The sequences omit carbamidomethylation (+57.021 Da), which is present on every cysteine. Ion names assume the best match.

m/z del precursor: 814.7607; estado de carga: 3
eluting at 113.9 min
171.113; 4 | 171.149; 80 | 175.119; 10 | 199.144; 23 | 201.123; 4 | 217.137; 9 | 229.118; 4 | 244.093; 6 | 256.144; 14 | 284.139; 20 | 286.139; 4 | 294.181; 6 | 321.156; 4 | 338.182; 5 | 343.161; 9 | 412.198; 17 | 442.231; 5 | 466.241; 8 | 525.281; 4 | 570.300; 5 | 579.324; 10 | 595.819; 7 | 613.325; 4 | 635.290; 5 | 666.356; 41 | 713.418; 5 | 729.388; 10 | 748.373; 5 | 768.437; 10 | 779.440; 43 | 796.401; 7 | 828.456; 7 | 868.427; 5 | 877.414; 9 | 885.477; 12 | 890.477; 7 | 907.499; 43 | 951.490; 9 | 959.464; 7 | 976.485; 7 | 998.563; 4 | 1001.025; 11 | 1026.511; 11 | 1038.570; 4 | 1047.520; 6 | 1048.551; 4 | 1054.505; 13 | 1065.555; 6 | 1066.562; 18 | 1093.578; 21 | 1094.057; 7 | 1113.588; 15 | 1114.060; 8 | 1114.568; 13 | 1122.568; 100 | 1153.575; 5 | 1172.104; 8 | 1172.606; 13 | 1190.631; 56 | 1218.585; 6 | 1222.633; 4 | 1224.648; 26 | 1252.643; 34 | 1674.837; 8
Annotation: y1 +R = 175.119, y2 +Y = 338.182, y3 +Q = 466.241, y4 +L = 579.324, y5 +S = 666.356, y6 +I = 779.440, y7 +Q = 907.499, y8 +W = 1093.578, y9 +P = 1190.631, y9++ = 595.819, y13 = 1674.837, y15++ +AR = 951.490, y16++ +V = 1001.025, y17++ +E = 1065.555, y18++ +G = 1094.057, y19++ +G = 1122.568, y20++ +V = 1172.104, b2 +VV = 199.144, b5 +GGE = 442.231, b8 +VAR = 768.437, b11 +PNS = 1066.562, b12 +W = 1252.643, y2-NH3 = 321.156, y7-NH3 = 890.477, y19-NH3++ = 1114.060, b11-H2O = 1048.551, a2 = 171.149, a11 = 1038.570, a12 = 1224.648, int(VA) = 171.113, int(IS) = 201.123, int(EV) = 229.118, int(GGE) = 244.093, int(WP-CO) = 256.144, int(WP) = 284.139, int(GEV) = 286.139, int(VGGE) = 343.161, int(PWQ) = 412.198, int(PWQI) = 525.281, y19-NH3++ isotope = 1114.568, y20++ isotope = 1172.606
Proposed peptide: VVGGEVARPNSWPWQISLQYR [99%]
Modifications: none | Calculated monoisotopic mass: 2441.2604 Da | Mass error: -0.1 ppm | Cleavages seen: 17 of 20 | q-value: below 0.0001 | Stretches of unproven order: A7-R8, P9-S11

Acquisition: The sample material stems from Dicentrarchus labrax. Sample conditions: material: liver; time: 85 days of feeding. The proteins were cleaved with trypsin. Acquired on Q Exactive.